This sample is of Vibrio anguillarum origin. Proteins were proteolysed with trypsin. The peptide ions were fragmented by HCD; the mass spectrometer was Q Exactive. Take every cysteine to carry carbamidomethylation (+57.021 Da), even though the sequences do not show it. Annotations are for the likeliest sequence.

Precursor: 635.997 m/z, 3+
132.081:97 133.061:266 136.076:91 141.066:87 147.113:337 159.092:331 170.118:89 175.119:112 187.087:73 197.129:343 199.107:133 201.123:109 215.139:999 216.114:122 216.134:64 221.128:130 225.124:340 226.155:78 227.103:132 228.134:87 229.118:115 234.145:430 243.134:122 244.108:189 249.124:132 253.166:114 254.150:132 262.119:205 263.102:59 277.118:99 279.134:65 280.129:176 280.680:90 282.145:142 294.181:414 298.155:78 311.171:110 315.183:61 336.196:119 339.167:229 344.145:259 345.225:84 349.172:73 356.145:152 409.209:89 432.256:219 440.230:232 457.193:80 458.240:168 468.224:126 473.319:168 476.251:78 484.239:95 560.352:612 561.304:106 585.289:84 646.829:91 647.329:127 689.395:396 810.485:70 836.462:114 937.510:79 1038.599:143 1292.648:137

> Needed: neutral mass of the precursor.
Multiplying (m/z − 1.00728) by 3 gives a neutral mass of 1904.969 Da.

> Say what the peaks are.
y_1 (147.113) | y_4 (473.319) | y_5 (560.352) | y_5 2+ (280.680) | y_6 (689.395) | y_7 (836.462) | y_8 (937.510) | y_11 (1292.648) | y_11 2+ (646.829) | b_2 (243.134) | y_6-H2O 2+ (336.196) | b_2-H2O (225.124) | b_3-H2O (282.145) | b_4-H2O (468.224) | a_2 (215.139) | int PEE (356.145) | int PEET (457.193) | int KPEE (484.239) | W immonium (159.092) | y_11 2+ isotope (647.329)

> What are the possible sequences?
* ELGWKPEETFESGIRK - near certain

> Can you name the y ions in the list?
y1, y4, y5, y6, y7, y8 and y11.

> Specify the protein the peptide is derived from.
dTDP-glucose 4,6-dehydratase (rfbB, A0ABR9Z9J8), residues 310 to 325 (shared; other genes: 3).